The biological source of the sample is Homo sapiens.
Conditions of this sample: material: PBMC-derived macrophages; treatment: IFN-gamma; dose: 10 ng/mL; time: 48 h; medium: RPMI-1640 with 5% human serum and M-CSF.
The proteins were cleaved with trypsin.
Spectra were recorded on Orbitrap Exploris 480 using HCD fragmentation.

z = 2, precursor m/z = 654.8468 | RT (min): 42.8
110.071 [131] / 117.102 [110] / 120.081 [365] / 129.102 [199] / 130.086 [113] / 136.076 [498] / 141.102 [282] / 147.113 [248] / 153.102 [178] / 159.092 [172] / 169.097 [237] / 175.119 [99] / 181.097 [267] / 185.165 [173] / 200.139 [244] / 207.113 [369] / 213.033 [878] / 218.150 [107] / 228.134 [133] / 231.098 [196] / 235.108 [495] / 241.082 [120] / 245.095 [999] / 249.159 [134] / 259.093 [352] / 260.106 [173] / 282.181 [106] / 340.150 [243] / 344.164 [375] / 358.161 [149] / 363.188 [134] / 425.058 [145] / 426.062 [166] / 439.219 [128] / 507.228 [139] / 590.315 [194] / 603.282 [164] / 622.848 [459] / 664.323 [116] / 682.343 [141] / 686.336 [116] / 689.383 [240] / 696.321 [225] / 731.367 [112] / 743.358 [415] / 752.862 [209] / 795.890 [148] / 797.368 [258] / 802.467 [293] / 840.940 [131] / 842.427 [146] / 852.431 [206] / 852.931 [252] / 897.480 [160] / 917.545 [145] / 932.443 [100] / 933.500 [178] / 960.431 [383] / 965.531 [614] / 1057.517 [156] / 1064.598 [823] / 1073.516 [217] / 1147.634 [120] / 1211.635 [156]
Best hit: PM[Oxidation]VYLVNLSEK
Est. probability: 0.95
Other possibilities: nothing close
Calculated monoisotopic mass: 1307.6795 Da
Explained intensity: 37%
Backbone bonds with an ion: 8 of 10
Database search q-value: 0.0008
Protein match: Obg-like ATPase 1 (OLA1, Q9NTK5)
Protein positions: 224-234
Order not fixed by the main ion series: N7-L8, S9-E10
Fragment assignments: {"129.10": "y1-H2O", "130.09": "y1-NH3", "136.08": "immonium Y", "147.11": "y1", "181.10": "b2-CH4SO", "245.10": "b2", "344.16": "b3", "363.19": "y3", "507.23": "b4", "590.32": "y5", "622.85": "precursor-CH4SO^2+", "689.38": "y6", "802.47": "y7", "965.53": "y8", "1064.60": "y9", "1147.63": "y10-CH4SO", "1211.64": "y10"}